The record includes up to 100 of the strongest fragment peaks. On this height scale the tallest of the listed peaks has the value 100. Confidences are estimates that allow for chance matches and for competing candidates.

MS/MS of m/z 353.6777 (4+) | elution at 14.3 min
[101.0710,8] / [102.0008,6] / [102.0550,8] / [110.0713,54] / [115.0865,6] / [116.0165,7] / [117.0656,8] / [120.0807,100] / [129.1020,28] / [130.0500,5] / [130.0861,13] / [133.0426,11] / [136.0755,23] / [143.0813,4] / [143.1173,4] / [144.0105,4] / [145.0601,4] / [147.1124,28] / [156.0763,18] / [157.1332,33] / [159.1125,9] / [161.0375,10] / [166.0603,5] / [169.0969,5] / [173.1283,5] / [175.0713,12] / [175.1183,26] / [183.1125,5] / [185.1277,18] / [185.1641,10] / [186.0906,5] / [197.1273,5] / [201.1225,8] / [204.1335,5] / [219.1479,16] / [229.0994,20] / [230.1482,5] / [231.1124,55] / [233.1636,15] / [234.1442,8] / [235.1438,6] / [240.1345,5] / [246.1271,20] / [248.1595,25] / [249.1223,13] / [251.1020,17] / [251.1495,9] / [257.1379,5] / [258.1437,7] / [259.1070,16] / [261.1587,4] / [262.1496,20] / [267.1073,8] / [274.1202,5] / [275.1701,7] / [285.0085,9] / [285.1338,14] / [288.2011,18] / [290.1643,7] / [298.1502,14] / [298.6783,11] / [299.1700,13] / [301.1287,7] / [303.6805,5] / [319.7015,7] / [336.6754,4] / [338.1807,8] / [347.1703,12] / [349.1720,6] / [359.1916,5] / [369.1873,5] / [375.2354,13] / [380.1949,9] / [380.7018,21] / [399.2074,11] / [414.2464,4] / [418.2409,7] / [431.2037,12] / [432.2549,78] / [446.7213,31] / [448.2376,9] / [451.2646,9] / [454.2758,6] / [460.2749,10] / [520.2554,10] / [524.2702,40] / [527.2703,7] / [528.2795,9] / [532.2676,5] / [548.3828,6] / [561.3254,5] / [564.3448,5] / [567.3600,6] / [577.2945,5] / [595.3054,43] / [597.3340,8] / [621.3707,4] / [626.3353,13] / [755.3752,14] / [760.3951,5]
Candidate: C[Carbamidomethyl]IVFHEVQHSR (0.99)
Molecular formula: C61H94N20O17S | Precursor mass error: -0.7 ppm | Share of listed intensity explained: 29% | Bonds covered: 9 of 10 | Order taken from the database: C1-I2
Ion assignments:
120.0807	imm F
110.0713	imm H
446.7213	y7²⁺
175.1183	y1
246.1271	a2
262.1496	y2
298.1502	y7³⁺
755.3752	y6
626.3353	y5
347.1703	y8³⁺
133.0426	a1
399.2074	y3
520.2554	b4
380.1949	y9³⁺
101.0710	imm Q
102.0550	imm E
527.2703	y4
349.1720	prec-H2O⁴⁺
369.1873	y6-H2O²⁺
274.1202	b2

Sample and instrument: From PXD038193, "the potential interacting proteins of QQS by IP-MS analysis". Sampled organism(s): Arabidopsis thaliana. Sample details: material: anthers; time: flower stage 12-15; genotype: wild type; extract: anti-FLAG immunoprecipitation. Proteins were cut into peptides with trypsin. Setup: LTQ, HCD.